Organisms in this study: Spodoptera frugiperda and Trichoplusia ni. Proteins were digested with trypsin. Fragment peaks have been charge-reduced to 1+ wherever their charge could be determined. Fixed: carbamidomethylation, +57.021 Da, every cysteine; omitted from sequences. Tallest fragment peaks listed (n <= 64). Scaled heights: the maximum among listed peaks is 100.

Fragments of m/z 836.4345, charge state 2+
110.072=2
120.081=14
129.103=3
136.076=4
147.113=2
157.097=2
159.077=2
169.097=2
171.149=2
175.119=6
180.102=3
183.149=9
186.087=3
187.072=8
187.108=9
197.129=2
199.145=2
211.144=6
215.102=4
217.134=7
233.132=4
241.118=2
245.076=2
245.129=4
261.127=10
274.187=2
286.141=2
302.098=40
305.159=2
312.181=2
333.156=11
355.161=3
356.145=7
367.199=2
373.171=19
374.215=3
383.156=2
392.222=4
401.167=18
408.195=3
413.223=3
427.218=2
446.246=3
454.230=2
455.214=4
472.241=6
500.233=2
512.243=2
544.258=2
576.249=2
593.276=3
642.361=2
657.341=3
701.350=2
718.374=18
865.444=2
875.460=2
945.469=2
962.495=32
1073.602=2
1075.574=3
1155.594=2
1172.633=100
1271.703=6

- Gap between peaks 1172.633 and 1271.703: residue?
  Gap of 99.070 observed, consistent with residue mass 99.068 for valine (V).

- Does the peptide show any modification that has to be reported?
  Nope.

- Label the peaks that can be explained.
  {"y1": 175.119, "y6": 718.374, "y7": 865.444, "y8": 962.495, "y9": 1075.574, "y10": 1172.633, "y11": 1271.703, "b2": 187.072, "b3": 302.098, "b4": 401.167, "b5": 500.233, "y6-NH3": 701.350, "y8-NH3": 945.469, "b4-H2O": 383.156, "a2": 159.077, "a4": 373.171, "a5": 472.241, "PA internal": 169.097, "VV-CO internal": 171.149, "PL-CO internal": 183.149, "DV-CO internal": 187.108, "VP internal": 197.129, "VV internal": 199.145, "PL internal": 211.144, "DV internal": 215.102, "PF-CO internal": 217.134, "ED internal": 245.076, "PF internal": 245.129, "PAMI internal": 413.223, "PFPAM internal": 544.258, "PFPAMI internal": 657.341, "immonium F": 120.081}

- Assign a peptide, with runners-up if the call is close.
  #1 GEDVVPLPFPAMIMR (very high, 99%)

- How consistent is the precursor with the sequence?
  The m/z should be 836.4335 in theory, so the error is +1.2 ppm.

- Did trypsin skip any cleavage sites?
  Missed sites: 0.

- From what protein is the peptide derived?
  LOW QUALITY PROTEIN: uncharacterized protein LOC118276701 (LOC118276701, A0A9R0DZ94, Spodoptera frugiperda), residues 925 to 939 (shared; other genes: 1).

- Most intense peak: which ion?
  m/z 1172.633 is assigned as y10, that is, the last 10 residues (PLPFPAMIMR), charge 1+.